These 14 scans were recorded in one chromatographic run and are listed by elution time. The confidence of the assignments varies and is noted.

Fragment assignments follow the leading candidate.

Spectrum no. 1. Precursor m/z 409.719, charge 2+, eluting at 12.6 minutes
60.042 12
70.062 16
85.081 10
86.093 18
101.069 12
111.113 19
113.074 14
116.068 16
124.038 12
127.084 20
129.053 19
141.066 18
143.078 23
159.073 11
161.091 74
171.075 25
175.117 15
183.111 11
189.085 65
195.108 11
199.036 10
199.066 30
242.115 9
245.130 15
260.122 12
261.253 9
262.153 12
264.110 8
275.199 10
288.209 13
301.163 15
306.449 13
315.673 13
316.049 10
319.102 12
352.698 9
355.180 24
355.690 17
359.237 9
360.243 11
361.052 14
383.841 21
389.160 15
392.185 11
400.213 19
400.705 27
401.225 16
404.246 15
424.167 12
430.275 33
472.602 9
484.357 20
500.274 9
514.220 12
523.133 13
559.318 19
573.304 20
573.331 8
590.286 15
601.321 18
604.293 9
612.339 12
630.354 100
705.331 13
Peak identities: y1 = 175.117; y3 = 359.237; y4 = 430.275; y5 = 559.318; y6 = 630.354; b2 = 189.085; b3 = 260.122; b4 = 389.160; y6-H2O = 612.339; b2-H2O = 171.075; b3-H2O = 242.115; a2 = 161.091; prec-H2O^2 = 400.705; Imm-L/I = 86.093
Suggested sequence: STAEAALR 0.90
Bonds covered: 5 of 7; Protein match: Macro domain-containing protein (L484_003426, W9S9J7); Observed mass: 817.423 Da

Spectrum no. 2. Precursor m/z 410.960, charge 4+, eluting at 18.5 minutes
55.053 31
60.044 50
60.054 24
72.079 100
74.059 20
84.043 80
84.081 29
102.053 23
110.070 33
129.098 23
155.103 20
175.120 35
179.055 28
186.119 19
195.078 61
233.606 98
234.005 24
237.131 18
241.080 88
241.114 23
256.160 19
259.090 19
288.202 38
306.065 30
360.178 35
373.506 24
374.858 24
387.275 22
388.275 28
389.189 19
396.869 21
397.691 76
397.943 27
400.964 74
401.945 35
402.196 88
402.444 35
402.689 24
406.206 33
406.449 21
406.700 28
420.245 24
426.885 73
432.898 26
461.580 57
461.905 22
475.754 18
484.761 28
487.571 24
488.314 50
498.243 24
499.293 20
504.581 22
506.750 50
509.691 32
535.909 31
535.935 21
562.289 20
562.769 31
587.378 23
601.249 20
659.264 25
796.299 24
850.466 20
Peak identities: y1 = 175.120; y2 = 288.202; y3 = 387.275; y4 = 488.314; y5 = 587.378; y7^2 = 420.245; y8^2 = 484.761; y12^3 = 461.580; y13^3 = 504.581; b2 = 259.090; y8-H2O^2 = 475.754; b2-H2O = 241.080; a1 = 102.053; prec-H2O^4 = 406.449; prec-NH3^4 = 406.700; Imm-S = 60.044; Imm-V = 72.079; Imm-T = 74.059; Imm-E-H2O = 84.043; Imm-H = 110.070
Suggested sequence: EESRGNEDHVTVIR 0.90
Bonds covered: 9 of 13; Protein match: 14-3-3-like protein (L484_012741, W9R7X5); Observed mass: 1639.811 Da

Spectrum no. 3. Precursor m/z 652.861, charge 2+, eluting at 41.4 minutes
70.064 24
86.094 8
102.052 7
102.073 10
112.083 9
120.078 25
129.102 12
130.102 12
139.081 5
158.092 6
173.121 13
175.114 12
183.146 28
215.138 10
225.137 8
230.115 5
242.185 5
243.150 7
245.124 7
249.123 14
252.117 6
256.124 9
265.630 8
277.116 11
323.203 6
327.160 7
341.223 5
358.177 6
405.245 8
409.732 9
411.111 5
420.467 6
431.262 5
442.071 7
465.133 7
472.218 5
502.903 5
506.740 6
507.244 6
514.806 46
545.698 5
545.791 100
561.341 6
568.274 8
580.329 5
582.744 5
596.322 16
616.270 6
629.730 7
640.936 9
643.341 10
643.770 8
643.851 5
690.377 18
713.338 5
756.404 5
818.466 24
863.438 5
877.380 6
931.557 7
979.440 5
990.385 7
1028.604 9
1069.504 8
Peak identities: y5 = 561.341; y6 = 690.377; y7 = 818.466; y8 = 931.557; y9 = 1028.604; y9^2 = 514.806; b2 = 277.116; y1-NH3 = 158.092; y2-NH3 = 245.124; a2 = 249.123; prec-H2O^2 = 643.851; Imm-P = 70.064; Imm-L/I = 86.094; Imm-F = 120.078
Suggested sequence: FEPIKESIVSR 0.99
Bonds covered: 5 of 10; Protein match: Thiamine thiazole synthase, chloroplastic (THI1, W9S2E9); Observed mass: 1303.707 Da

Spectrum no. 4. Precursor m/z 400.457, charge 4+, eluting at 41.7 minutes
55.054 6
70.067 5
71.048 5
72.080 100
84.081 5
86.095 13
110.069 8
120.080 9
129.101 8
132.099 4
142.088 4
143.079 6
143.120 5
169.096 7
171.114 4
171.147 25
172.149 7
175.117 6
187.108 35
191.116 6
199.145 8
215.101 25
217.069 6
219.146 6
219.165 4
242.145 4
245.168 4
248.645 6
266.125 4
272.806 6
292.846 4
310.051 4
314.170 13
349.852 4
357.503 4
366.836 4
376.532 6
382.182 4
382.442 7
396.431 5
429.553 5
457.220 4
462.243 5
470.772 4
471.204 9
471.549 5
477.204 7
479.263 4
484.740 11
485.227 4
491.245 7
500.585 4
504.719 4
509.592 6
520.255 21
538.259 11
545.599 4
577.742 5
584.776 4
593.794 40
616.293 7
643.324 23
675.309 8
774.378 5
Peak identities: y1 = 175.117; y4 = 538.259; y5 = 675.309; y6 = 774.378; y8^2 = 484.740; y9^2 = 520.255; y10^2 = 593.794; y11^2 = 643.324; y12^3 = 462.243; y13^3 = 500.585; b2 = 215.101; b3 = 314.170; y10-H2O^2 = 584.776; a2 = 187.108; internal VV-CO = 171.147; internal VV = 199.145; internal AGH = 266.125; Imm-V = 72.080; Imm-H = 110.069; Imm-F = 120.080; internal VV-CO M+1 = 172.149
Suggested sequence: VDVVFAGHVHAYER 0.99
Bonds covered: 10 of 13; Observed mass: 1597.799 Da

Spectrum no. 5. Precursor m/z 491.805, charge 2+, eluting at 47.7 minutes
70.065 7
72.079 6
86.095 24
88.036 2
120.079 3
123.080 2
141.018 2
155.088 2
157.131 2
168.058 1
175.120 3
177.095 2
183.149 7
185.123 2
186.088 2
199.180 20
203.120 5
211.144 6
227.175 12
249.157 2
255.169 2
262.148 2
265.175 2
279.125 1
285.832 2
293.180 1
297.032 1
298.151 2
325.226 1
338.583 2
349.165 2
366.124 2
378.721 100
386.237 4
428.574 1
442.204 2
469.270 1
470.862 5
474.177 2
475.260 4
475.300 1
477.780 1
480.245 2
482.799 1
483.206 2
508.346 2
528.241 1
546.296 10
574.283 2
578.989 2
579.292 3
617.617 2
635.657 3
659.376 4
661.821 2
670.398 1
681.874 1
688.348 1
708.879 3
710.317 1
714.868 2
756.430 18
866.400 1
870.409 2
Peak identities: y1 = 175.120; y2 = 262.148; y4 = 475.260; y5 = 546.296; y6 = 659.376; y7 = 756.430; y7^2 = 378.721; b2 = 227.175; b5 = 508.346; a2 = 199.180; prec-H2O^2 = 482.799; internal LP-CO = 183.149; internal AN = 186.088; internal LP = 211.144; Imm-P = 70.065; Imm-V = 72.079; Imm-L/I = 86.095
Suggested sequence: LLPIANVSR 0.99
Bonds covered: 6 of 8; Observed mass: 981.595 Da

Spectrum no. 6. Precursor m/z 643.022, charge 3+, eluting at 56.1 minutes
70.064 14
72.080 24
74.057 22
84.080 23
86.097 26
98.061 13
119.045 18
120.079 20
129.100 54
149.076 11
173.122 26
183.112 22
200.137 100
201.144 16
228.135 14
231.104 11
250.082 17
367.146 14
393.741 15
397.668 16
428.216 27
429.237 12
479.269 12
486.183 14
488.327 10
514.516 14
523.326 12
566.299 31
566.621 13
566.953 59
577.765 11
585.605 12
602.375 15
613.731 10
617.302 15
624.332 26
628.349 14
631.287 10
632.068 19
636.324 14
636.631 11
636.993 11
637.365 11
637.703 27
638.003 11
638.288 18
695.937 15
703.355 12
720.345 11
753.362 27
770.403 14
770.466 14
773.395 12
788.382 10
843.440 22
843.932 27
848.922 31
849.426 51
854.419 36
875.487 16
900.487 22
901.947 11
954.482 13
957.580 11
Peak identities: y5 = 624.332; y7 = 854.419; y16^2 = 843.440; b4 = 488.327; b6 = 602.375; b8^2 = 393.741; b10-NH3^2 = 479.269; Imm-V = 72.080; Imm-K-NH3 = 84.080; Imm-L/I = 86.097; Imm-F = 120.079
Suggested sequence: KIFVGGLASTVTESDFKK 0.90
Bonds covered: 6 of 17; Observed mass: 1926.044 Da

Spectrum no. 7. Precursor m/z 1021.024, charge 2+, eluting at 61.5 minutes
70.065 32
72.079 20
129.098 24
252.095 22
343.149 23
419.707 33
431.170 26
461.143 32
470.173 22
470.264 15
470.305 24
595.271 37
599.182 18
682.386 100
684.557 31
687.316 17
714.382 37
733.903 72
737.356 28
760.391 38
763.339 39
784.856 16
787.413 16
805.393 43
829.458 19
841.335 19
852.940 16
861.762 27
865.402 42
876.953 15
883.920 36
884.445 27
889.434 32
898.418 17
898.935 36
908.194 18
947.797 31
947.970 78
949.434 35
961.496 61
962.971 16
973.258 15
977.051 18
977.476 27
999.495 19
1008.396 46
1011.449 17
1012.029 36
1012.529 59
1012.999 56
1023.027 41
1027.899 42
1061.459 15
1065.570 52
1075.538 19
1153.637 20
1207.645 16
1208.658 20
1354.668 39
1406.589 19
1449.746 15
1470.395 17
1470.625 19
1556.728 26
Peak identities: y9 = 1075.538; b4 = 470.305; b6 = 682.386; b7 = 829.458; b9 = 1065.570; b11 = 1207.645; b13 = 1449.746; b14^2 = 805.393; b15^2 = 898.418; b16^2 = 947.970; b15-H2O^2 = 889.434; prec-H2O^2 = 1012.029; prec-NH3^2 = 1012.529; Imm-P = 70.065; Imm-V = 72.079; b11 M+1 = 1208.658
Suggested sequence: SLLRPDFHVAAQNC(+57.02)WVK 0.99
Bonds covered: 10 of 16; Protein match: Triosephosphate isomerase, cytosolic (L484_010743, W9S728); Observed mass: 2040.033 Da

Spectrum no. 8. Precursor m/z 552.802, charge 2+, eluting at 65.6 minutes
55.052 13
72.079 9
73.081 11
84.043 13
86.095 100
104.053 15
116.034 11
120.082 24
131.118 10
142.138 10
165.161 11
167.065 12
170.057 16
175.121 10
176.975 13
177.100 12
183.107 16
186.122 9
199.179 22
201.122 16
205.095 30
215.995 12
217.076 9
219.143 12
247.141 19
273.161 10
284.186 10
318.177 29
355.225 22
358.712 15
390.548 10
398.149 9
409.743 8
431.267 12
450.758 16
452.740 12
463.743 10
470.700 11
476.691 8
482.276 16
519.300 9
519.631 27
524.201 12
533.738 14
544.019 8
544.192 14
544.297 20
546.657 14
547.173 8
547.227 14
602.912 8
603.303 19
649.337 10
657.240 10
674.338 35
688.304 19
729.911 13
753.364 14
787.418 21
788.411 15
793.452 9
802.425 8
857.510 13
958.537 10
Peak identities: y1 = 175.121; y4 = 603.303; y5 = 674.338; y6 = 787.418; y7^2 = 450.758; b2 = 205.095; b3 = 318.177; b4 = 431.267; b7 = 802.425; a2 = 177.100; prec-NH3^2 = 544.297; Imm-Q-NH3 = 84.043; Imm-L/I = 86.095; Imm-F = 120.082
Suggested sequence: FGLLANWQR 0.99
Bonds covered: 6 of 8; Protein match: Ubiquitin-conjugating enzyme E2 variant 1C (L484_018853, W9S0B5); Observed mass: 1103.589 Da

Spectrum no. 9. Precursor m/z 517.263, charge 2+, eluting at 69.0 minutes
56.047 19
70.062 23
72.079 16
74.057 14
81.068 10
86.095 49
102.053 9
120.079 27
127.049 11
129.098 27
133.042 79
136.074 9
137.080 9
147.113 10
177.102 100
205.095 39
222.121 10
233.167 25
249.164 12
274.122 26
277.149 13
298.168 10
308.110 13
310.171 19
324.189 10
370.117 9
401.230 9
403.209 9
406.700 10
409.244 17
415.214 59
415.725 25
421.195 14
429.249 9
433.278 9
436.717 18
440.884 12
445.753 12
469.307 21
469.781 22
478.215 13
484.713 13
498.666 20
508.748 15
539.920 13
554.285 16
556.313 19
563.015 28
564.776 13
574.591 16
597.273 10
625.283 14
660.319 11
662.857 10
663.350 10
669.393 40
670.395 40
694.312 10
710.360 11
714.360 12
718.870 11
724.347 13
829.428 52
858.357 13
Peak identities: y1 = 147.113; y2 = 310.171; y3 = 409.244; y4 = 556.313; y5 = 669.393; y6 = 829.428; y6^2 = 415.214; b2 = 205.095; b4 = 478.215; b5 = 625.283; b6 = 724.347; y6-NH3^2 = 406.700; a2 = 177.102; prec-NH3^2 = 508.748; internal C(+57.02)L = 274.122; Imm-V = 72.079; Imm-L/I = 86.095; Imm-F = 120.079; Imm-C(cam) = 133.042; Imm-Y = 136.074
Suggested sequence: GFC(+57.02)LFVYK 0.99
Bonds covered: 6 of 7; Observed mass: 1032.511 Da

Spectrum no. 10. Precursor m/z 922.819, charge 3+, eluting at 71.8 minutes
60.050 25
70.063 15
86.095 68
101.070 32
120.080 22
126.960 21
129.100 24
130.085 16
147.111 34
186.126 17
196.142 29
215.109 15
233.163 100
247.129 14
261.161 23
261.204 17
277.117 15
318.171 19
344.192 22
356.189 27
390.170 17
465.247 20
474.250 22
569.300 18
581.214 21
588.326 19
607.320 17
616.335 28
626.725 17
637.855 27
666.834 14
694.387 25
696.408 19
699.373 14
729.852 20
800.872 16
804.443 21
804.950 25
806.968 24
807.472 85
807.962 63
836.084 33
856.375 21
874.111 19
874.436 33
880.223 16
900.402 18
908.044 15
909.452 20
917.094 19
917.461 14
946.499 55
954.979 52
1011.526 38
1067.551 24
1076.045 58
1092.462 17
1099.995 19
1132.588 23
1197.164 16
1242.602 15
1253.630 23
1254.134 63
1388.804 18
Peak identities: y9 = 946.499; y11^2 = 588.326; y12^2 = 637.855; y13^2 = 694.387; y15^2 = 804.443; y18^2 = 954.979; y19^2 = 1011.526; y20^2 = 1076.045; y21^2 = 1132.588; y24^2 = 1253.630; b2 = 261.161; b6 = 616.335; y3-NH3 = 344.192; y9-NH3^2 = 465.247; y20-NH3^2 = 1067.551; a2 = 233.163; internal LGGQ = 356.189; Imm-P = 70.063; Imm-L/I = 86.095; Imm-Q = 101.070; Imm-F = 120.080; y15^2 M+1 = 804.950; y24^2 M+1 = 1254.134
Suggested sequence: FLGGQLELDADGYIVTKPGTTQTSVR 0.90
Bonds covered: 10 of 25; Protein match: Thioredoxin reductase 2 (L484_007054, W9RKP0); Observed mass: 2765.435 Da

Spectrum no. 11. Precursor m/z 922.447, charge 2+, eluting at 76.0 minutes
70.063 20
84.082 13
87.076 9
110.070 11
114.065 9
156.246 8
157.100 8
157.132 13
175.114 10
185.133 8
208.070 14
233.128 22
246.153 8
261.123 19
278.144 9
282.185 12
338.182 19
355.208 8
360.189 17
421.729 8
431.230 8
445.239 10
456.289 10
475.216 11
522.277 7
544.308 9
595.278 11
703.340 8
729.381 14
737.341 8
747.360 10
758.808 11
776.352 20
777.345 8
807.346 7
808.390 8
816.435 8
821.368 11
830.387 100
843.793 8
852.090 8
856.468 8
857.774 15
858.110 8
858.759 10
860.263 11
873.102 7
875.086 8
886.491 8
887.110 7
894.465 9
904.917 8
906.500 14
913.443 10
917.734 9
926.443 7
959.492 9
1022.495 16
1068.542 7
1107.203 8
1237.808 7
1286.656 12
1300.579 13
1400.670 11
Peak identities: y2 = 246.153; y7 = 776.352; y9 = 1022.495; y11 = 1300.579; y14^2 = 830.387; b3 = 282.185; b4 = 445.239; b5 = 544.308; b9 = 1068.542; y14-H2O^2 = 821.368; a2 = 157.132; prec-H2O^2 = 913.443; internal PYV = 360.189; internal PYVD = 475.216; Imm-P = 70.063
Suggested sequence: ALPYVDYVFGNETEAR 0.90
Bonds covered: 7 of 15; Protein match: Adenosine kinase (L484_013051, W9SI26); Observed mass: 1842.879 Da

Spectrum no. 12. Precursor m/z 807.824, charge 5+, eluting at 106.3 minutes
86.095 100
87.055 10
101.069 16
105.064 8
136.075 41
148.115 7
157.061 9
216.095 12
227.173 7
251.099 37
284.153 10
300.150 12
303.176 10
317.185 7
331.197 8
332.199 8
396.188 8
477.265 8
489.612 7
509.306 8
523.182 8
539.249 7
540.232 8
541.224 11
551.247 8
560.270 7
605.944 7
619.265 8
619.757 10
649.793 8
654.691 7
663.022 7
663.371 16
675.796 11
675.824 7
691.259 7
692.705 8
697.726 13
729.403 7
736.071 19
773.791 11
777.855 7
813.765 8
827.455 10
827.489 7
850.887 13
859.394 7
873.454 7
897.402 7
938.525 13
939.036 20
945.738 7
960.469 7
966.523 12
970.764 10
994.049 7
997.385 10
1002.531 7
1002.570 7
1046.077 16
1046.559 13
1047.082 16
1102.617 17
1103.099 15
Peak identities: y3 = 331.197; y17^2 = 938.525; y19^2 = 1046.559; y20^2 = 1103.099; b15^2 = 777.855; b16^2 = 859.394; y18-H2O^2 = 994.049; b16-NH3^2 = 850.887; Imm-L/I = 86.095; Imm-N = 87.055; Imm-Q = 101.069; Imm-Y = 136.075
Suggested sequence: INTAHPNPDYSSAVSYLLSEANLLGLHSQILHFTPSK 0.60
Observed mass: 4034.084 Da

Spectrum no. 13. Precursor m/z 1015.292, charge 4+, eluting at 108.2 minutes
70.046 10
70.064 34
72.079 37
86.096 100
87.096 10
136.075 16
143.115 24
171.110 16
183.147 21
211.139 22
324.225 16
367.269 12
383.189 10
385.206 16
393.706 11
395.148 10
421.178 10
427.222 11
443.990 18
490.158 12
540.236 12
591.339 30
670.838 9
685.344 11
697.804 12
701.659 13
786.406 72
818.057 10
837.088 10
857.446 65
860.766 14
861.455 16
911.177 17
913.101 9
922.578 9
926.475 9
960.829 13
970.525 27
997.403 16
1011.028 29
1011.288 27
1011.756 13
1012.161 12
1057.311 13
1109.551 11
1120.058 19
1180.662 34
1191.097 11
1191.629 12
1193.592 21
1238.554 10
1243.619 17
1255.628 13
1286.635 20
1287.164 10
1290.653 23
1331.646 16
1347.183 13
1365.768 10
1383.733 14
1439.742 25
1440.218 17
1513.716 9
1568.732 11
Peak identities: y7 = 786.406; y7^2 = 393.706; y8 = 857.446; y9 = 970.525; y11 = 1180.662; b13^2 = 670.838; b14 = 1439.742; b22^2 = 1109.551; b23^2 = 1191.097; b25^3 = 837.088; b26^2 = 1290.653; b26^3 = 860.766; b27^2 = 1347.183; b4-H2O = 383.189; prec-NH3^4 = 1011.028; internal PLL = 324.225; Imm-P = 70.064; Imm-V = 72.079; Imm-L/I = 86.096; Imm-Y = 136.075
Suggested sequence: AEISEASKNPEALVLEAIHSAGYAGALANPLLAPESAINR 0.90
Bonds covered: 11 of 39; Observed mass: 4057.139 Da

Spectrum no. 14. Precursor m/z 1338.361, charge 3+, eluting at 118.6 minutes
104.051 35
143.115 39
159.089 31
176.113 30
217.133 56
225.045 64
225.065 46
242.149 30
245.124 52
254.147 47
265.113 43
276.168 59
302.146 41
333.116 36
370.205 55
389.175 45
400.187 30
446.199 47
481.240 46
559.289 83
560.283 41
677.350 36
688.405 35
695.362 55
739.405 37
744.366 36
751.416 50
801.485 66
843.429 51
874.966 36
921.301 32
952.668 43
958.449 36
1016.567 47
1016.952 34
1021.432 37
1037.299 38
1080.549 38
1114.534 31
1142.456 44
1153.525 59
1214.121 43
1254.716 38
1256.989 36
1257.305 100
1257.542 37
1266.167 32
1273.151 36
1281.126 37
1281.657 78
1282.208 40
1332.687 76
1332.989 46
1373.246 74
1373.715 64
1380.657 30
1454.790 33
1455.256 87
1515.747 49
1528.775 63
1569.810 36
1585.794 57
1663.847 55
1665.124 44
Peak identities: y2 = 276.168; y6 = 688.405; y7 = 801.485; y16^2 = 874.966; y19^2 = 1016.567; y26^2 = 1373.246; y27^2 = 1454.790; y29^2 = 1585.794; y31^2 = 1663.847; b5 = 446.199; b6 = 559.289; b8 = 744.366; b9 = 843.429; b10 = 958.449; b27^2 = 1380.657; a2 = 217.133; prec-NH3^3 = 1332.687; Imm-M = 104.051
Suggested sequence: MIGSGLQGVDFYAINTDAQALVHSAAENPLQIGELLTR 0.90
Bonds covered: 14 of 37; Protein match: Cell division protein FtsZ-1-like protein (L484_014029, W9RBJ2); Observed mass: 4012.061 Da

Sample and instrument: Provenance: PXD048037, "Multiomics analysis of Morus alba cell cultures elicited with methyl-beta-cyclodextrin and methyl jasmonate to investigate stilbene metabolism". This one is from Morus alba. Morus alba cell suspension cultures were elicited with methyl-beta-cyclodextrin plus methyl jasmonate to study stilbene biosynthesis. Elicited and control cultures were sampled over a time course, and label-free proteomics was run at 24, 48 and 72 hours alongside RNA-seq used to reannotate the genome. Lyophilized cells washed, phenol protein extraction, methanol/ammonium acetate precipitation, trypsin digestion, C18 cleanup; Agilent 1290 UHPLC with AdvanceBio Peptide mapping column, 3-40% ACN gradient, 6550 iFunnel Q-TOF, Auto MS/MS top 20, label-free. Conditions of this sample: material: suspension culture cells; extract: total protein, phenol extraction, tryptic digest. Protease: trypsin. Tandem mass spectra were obtained on 6550 iFunnel Q-TOF LC/MS by means of CID fragmentation.